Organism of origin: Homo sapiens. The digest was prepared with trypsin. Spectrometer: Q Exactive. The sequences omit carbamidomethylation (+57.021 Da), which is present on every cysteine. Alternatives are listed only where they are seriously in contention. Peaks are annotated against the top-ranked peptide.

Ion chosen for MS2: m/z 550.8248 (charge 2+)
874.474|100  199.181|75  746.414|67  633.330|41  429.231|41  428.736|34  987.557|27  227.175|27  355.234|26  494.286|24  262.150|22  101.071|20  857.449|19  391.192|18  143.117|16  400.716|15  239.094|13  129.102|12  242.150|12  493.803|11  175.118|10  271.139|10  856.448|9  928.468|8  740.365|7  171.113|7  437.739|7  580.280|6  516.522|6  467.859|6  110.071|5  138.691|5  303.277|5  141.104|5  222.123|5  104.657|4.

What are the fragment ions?
175.118 (y1), 262.150 (y2), 391.192 (y3), 633.330 (y4), 746.414 (y5), 874.474 (y6), 437.739 (y6++), 987.557 (y7), 494.286 (y7++), 227.175 (b2), 355.234 (b3), 857.449 (y6-NH3), 428.736 (y6-H2O++), 429.231 (y6-NH3++), 199.181 (a2), 242.150 (internal LQ), 101.071 (imm(Q))

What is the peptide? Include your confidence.
ILQLK[+114.0429]ESR
Match confidence: almost certain, 99%

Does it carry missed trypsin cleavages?
Zero.

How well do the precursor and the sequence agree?
The calculated m/z comes out at 550.8248, for an error of +0.1 ppm.